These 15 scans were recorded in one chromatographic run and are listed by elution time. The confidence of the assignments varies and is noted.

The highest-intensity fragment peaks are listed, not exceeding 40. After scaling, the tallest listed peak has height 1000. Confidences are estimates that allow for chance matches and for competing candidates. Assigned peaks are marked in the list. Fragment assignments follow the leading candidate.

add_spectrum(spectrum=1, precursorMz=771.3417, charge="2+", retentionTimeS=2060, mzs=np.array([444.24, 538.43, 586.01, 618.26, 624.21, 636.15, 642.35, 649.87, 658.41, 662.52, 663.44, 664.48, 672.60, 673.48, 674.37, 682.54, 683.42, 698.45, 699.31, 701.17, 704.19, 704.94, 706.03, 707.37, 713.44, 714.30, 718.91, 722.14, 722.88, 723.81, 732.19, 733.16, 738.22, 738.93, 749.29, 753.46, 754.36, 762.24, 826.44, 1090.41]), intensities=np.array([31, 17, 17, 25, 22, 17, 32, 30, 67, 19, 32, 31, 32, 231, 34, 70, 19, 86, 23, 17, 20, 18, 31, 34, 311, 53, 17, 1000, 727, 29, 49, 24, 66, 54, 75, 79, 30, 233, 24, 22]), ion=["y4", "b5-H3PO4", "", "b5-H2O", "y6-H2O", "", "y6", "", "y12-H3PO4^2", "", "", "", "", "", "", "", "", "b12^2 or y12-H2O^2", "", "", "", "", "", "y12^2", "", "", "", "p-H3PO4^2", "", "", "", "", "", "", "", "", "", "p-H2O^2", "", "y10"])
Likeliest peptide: KRS(ph)PSPS(ph)PTPEAK 0.45; or KRS(ph)PS(ph)PSPTPEAK 0.30; or KRS(ph)PSPSPT(ph)PEAK 0.10; or KRSPS(ph)PS(ph)PTPEAK 0.10
The fragments leave the site open.
Source protein: SWI/SNF complex subunit SMARCC2 (Smarcc2, Q6PDG5)

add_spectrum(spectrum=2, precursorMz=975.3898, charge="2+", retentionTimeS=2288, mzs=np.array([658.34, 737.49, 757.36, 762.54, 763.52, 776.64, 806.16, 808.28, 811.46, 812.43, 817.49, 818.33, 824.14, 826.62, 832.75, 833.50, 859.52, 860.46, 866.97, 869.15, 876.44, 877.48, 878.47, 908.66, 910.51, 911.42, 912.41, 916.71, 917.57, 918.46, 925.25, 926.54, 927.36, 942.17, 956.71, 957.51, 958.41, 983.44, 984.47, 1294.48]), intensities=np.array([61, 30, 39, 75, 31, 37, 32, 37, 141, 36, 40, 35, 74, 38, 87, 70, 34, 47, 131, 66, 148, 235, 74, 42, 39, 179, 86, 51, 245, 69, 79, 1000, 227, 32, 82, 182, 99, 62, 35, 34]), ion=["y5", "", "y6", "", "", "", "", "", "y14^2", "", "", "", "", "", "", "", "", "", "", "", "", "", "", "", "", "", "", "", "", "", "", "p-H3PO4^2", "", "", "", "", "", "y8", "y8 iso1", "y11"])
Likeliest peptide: AEQPTESGS(ph)PEVHC(cam)GER 0.80; or AEQPTES(ph)GSPEVHC(cam)GER 0.15
The fragments leave the site open.
Source protein: Tyrosine-protein kinase receptor TYRO3 (Tyro3, P55144)

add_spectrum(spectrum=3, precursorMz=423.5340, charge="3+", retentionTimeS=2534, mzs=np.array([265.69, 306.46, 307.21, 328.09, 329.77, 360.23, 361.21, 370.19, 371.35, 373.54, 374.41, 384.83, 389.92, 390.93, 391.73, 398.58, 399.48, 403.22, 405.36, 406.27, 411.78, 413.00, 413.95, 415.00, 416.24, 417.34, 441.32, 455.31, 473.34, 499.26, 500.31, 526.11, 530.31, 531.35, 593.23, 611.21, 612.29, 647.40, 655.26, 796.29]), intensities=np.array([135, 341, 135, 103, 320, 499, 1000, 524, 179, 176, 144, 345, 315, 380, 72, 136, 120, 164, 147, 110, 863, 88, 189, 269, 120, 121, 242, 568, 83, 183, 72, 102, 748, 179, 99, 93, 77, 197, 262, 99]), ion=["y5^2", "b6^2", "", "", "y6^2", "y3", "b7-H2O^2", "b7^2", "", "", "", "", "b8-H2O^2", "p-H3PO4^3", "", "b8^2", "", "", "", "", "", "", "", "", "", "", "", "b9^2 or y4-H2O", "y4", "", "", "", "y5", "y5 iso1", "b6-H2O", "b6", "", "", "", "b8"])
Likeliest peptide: TGSS(ph)PTQGIVNK 0.65; or TGS(ph)SPTQGIVNK 0.25; or T(ph)GSSPTQGIVNK 0.10
The fragments leave the site open.
Source protein: C-Jun-amino-terminal kinase-interacting protein 3 (Mapk8ip3, Q9ESN9)

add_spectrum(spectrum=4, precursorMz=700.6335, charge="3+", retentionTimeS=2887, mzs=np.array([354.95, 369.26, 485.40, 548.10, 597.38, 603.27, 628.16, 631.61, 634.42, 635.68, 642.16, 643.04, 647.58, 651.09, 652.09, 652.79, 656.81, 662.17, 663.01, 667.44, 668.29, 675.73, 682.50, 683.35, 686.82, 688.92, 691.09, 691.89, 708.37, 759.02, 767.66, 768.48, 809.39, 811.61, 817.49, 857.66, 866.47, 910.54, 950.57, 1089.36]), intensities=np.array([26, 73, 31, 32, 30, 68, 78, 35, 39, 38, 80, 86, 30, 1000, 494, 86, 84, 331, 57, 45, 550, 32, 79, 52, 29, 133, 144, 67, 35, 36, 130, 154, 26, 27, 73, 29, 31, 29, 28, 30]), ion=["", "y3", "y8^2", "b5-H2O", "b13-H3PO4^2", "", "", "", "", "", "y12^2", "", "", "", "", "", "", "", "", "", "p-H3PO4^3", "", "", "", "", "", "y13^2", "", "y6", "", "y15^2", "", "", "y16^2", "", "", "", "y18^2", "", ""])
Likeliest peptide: (ac)-AS(ph)PTSPGPEGGAC(cam)TPQNPPR 0.75; or (ac)-ASPTS(ph)PGPEGGAC(cam)TPQNPPR 0.20
The fragments leave the site open.
Source protein: Isoform 2 of Ankyrin-2 (Ank2, Q8C8R3-2)

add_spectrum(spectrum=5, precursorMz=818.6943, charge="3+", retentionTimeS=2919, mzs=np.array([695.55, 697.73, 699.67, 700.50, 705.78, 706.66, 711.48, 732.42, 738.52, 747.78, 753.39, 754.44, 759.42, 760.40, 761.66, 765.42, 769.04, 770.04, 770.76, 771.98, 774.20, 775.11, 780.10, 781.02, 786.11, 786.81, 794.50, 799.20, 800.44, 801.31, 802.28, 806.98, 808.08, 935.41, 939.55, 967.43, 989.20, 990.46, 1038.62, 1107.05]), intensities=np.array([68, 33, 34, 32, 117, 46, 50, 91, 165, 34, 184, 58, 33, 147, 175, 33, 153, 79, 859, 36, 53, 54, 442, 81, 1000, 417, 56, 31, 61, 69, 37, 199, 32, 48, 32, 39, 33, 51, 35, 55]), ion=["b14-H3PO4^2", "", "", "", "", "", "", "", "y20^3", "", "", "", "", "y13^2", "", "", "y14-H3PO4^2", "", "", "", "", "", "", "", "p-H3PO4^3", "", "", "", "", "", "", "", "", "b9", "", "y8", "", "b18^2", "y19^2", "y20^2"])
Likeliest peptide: LQHTGPADDGATRS(ph)PS(ph)IDSIQK 0.50; or LQHTGPADDGATRS(ph)PSIDS(ph)IQK 0.25; or LQHTGPADDGAT(ph)RSPS(ph)IDSIQK 0.05; or LQHTGPADDGAT(ph)RS(ph)PSIDSIQK 0.05
The fragments leave the site open.
Source protein: Plakophilin-4 (Pkp4, Q68FH0)

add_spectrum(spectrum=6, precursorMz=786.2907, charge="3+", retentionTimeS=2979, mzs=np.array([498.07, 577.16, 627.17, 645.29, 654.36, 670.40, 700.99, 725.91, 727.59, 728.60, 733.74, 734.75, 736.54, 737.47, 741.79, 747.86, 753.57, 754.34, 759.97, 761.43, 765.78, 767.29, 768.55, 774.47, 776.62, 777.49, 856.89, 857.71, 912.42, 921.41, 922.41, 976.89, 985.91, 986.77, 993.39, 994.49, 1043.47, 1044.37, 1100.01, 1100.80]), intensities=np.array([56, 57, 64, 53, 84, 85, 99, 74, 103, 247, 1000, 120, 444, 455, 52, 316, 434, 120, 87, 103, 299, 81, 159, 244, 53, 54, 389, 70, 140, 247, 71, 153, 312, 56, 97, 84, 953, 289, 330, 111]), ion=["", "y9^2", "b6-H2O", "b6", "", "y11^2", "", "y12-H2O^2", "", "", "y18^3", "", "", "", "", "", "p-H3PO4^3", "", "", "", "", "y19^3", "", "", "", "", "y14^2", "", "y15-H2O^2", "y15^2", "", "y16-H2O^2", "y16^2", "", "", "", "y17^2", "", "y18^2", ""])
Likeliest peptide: GTLDEEDEEADS(ph)DTDDIDHR 0.65; or GTLDEEDEEADSDT(ph)DDIDHR 0.30
The fragments leave the site open.
Source protein: GPN-loop GTPase 1 (Gpn1, Q8VCE2)

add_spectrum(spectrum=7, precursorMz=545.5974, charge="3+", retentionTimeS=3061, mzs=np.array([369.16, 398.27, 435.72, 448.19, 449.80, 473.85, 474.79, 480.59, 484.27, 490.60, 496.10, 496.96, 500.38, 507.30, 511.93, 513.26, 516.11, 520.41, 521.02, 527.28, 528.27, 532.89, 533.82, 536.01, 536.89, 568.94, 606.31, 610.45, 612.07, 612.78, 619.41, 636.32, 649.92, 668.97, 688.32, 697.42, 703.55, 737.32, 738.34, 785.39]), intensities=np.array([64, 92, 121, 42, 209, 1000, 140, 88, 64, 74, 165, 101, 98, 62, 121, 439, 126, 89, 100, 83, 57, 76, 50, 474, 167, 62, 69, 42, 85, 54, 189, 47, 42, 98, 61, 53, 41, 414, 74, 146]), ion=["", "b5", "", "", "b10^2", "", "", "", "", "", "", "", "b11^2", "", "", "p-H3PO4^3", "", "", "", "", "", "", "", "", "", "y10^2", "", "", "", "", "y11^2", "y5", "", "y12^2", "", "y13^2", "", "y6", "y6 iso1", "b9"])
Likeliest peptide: AAVGVTGNDITT(ph)PPNK 0.85
Backbone bonds with an ion: 7 of 15
Source protein: Microtubule-associated protein 4 (Map4, P27546)
Residues whose order the peaks leave open: A1-V3, G7-D9, T12-K16

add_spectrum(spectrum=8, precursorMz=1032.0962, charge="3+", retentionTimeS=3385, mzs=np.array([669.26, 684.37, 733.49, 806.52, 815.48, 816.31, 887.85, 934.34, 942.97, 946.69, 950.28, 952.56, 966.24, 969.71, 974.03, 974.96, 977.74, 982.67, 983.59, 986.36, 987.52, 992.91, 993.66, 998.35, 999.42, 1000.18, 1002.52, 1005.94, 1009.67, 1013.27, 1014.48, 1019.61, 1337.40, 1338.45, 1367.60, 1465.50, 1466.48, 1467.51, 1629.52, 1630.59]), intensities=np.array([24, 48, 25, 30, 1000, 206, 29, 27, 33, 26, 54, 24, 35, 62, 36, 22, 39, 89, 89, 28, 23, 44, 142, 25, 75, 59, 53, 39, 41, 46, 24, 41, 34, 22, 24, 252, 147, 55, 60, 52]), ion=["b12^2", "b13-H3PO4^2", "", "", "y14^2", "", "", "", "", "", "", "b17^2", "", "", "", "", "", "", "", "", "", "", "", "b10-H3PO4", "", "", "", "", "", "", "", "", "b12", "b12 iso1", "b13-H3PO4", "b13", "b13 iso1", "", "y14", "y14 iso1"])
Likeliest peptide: TSRGS(ph)EPDDAQLQPPEDDDVNEDTVER 0.25; or TS(ph)RGSEPDDAQLQPPEDDDVNEDTVER 0.25; or T(ph)SRGSEPDDAQLQPPEDDDVNEDTVER 0.10
The fragments leave the site open.

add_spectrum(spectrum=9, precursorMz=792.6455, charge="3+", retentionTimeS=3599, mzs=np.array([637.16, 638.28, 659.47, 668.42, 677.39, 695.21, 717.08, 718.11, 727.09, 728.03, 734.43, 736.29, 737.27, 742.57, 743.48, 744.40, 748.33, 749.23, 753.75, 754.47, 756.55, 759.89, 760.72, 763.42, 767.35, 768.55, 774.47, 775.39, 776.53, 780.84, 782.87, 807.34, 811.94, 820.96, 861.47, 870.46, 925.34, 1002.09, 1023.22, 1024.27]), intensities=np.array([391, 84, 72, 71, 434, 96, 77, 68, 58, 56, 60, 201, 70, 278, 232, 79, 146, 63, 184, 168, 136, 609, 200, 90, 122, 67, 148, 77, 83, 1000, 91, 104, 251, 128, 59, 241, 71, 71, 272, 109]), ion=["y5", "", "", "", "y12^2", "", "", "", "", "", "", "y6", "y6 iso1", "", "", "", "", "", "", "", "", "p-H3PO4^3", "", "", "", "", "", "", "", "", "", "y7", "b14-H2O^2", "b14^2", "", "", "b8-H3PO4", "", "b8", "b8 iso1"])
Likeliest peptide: EEPLS(ph)EEEPC(cam)TSTAVPS(ph)PEK 0.85
Backbone bonds with an ion: 4 of 19
Source protein: Nucleolar protein 58 (Nop58, Q6DFW4)
Residues whose order the peaks leave open: E1-E8, P9-T13, P16-K20

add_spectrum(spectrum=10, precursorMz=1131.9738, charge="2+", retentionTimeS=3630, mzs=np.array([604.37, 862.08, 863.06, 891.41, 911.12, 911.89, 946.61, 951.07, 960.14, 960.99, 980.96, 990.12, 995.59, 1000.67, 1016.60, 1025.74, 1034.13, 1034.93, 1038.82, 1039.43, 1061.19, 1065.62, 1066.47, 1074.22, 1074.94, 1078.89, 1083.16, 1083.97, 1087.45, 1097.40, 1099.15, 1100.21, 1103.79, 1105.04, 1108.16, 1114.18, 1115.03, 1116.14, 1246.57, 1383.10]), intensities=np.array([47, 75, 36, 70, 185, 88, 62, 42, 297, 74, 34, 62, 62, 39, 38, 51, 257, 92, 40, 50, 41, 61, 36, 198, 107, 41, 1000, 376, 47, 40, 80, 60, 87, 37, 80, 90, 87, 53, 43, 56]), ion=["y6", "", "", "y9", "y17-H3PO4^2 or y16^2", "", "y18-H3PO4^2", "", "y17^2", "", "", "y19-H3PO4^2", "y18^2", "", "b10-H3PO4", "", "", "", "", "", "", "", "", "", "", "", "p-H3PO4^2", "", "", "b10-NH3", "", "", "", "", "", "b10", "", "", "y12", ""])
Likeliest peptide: SVSAPQIS(ph)S(ph)PEESAEGADTIK 0.75; or SVSAPQISS(ph)PEES(ph)AEGADTIK 0.05
The fragments leave the site open.

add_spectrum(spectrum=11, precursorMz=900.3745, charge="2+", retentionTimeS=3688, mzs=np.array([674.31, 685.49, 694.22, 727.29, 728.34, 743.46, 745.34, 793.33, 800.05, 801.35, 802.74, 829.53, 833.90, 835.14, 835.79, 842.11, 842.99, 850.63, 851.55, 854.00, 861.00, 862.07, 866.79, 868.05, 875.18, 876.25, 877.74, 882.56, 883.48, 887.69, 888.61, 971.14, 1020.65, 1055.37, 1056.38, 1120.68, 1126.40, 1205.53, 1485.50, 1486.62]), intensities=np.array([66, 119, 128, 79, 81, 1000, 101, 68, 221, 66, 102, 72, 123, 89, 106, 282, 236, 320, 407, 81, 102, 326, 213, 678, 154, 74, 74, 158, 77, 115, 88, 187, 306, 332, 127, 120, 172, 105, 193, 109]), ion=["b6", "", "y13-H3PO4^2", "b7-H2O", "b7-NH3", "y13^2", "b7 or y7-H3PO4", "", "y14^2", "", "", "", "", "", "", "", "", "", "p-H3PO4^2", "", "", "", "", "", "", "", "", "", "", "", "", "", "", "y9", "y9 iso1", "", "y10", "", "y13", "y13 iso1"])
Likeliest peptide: NSLPFDAPDS(ph)SQEGQK 0.45; or NSLPFDAPDSS(ph)QEGQK 0.45
The fragments leave the site open.
Source protein: Hyccin 2 (Hycc2, Q8C729)

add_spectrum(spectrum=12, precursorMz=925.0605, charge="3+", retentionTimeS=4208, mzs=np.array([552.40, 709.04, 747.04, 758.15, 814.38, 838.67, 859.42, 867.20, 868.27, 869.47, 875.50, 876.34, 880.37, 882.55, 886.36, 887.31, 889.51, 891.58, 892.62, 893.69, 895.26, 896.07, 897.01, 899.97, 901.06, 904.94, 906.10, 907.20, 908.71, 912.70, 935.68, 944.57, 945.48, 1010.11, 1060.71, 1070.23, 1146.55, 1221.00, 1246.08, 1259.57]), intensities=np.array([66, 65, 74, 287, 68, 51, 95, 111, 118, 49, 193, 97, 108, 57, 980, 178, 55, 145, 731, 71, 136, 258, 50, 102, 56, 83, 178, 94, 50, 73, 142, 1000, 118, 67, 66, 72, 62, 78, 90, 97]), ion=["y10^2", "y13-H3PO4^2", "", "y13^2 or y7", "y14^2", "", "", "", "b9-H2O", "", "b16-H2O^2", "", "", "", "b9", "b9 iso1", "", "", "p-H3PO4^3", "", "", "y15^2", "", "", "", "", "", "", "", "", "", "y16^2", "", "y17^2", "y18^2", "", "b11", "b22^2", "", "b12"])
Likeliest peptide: GPPEGSETMPYIDES(ph)PTM(ox)SPQLSAR 0.75; or GPPEGSETMPYIDESPTM(ox)S(ph)PQLSAR 0.10
The fragments leave the site open.
Source protein: Active breakpoint cluster region-related protein (Abr, Q5SSL4)

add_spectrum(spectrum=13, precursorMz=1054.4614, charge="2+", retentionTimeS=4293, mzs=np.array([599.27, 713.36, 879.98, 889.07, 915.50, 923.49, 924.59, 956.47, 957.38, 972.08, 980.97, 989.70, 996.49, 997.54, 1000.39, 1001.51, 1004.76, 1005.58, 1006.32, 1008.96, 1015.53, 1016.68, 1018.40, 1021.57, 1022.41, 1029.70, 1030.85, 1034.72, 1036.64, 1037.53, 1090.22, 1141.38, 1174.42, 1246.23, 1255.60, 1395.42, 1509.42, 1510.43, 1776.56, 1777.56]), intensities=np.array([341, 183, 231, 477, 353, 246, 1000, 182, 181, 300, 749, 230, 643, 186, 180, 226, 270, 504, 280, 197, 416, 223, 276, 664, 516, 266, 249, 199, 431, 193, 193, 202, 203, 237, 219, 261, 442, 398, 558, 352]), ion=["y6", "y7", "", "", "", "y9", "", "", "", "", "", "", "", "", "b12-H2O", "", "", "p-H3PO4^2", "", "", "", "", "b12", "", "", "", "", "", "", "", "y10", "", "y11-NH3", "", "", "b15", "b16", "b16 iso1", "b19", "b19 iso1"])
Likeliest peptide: EAAGGNDSSGATS(ph)PINPAVALE 0.90
Backbone bonds with an ion: 5 of 21
Source protein: Neural cell adhesion molecule L1 (L1cam, P11627)
Residues whose order the peaks leave open: E1-T12, P14-I15, P17-V19, A20-E22

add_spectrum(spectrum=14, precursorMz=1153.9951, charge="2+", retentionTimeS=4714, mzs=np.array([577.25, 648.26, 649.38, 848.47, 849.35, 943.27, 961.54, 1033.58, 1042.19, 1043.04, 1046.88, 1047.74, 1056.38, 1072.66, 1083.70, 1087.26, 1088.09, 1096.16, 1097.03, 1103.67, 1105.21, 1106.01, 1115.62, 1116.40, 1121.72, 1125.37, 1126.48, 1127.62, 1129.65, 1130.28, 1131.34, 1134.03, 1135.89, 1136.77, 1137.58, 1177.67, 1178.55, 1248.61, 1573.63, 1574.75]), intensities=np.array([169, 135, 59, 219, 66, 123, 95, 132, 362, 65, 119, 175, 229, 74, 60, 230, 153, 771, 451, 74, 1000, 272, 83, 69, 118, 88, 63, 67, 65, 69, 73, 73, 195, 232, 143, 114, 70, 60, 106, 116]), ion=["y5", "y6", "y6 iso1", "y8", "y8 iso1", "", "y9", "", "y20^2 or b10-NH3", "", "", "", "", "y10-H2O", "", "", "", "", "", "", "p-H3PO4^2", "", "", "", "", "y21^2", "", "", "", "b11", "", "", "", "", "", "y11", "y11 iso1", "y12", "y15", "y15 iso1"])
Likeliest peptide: GS(ph)PTGSS(ph)PNNASELSLASLTEK 0.45; or GS(ph)PTGS(ph)SPNNASELSLASLTEK 0.20; or GSPTGS(ph)S(ph)PNNASELSLASLTEK 0.10; or GSPT(ph)GSS(ph)PNNASELSLASLTEK 0.05
The fragments leave the site open.
Source protein: Cytospin-B (Specc1, Q5SXY1)

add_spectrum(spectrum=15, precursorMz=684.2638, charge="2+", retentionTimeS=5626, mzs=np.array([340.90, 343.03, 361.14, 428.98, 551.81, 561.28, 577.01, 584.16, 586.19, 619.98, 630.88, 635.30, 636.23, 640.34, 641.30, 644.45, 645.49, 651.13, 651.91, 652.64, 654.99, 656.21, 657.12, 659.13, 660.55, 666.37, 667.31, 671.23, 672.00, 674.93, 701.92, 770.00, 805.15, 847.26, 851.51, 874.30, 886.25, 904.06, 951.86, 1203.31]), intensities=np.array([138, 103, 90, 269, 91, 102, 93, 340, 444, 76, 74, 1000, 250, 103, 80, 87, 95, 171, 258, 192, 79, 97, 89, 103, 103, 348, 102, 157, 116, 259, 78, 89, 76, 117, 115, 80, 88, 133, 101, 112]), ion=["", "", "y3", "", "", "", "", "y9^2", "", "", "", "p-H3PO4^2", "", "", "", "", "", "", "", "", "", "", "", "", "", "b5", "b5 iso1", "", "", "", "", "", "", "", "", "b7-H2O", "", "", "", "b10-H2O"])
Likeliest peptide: SLMS(ph)S(ph)PEDLTK 0.65; or S(ph)LMSS(ph)PEDLTK 0.15
The fragments leave the site open.

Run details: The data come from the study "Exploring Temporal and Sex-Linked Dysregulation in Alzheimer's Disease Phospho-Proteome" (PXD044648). Taxonomy: Mus musculus. Sample conditions: material: hippocampus; time: 9 months of age; extract: TiO2-enriched phosphopeptides. Digested with trypsin. Instrument: LTQ Orbitrap Elite, CID. Fragment m/z values are accurate only to about 0.5.